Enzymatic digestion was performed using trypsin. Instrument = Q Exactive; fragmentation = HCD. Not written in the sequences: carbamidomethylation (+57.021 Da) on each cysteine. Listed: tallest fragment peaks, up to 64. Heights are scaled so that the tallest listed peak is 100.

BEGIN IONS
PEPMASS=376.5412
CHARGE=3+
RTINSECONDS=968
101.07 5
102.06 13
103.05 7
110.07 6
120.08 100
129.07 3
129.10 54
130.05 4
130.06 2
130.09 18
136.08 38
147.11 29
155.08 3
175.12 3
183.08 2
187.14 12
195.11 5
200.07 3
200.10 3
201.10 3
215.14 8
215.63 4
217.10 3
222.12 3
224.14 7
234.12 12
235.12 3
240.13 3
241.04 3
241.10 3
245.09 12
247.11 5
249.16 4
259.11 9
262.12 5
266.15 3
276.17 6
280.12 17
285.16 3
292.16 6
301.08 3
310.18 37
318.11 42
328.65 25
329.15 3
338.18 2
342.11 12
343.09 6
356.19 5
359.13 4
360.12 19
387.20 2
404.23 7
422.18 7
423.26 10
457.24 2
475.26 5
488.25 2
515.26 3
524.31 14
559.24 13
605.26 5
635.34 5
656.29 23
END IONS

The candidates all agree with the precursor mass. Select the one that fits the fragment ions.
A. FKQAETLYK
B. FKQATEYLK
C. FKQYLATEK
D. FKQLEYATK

Option: A; peptide: FKQAETLYK. Ion types: b and y; matched: 7 for A, 5 for B, 3 for C and 3 for D.

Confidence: 99%
What each peak is: y1 at 147.11, y2 at 310.18, y3 at 423.26, y4 at 524.31, b2 at 276.17, b3 at 404.23, b4 at 475.26, y1-18 at 129.10, y1-17 at 130.09, y2-18 at 292.16, y5-18 at 635.34, b3-17 at 387.20, internal QAE at 329.15, internal KQAE at 457.24, imm(Q) at 101.07, imm(E) at 102.06, imm(F) at 120.08, imm(Y) at 136.08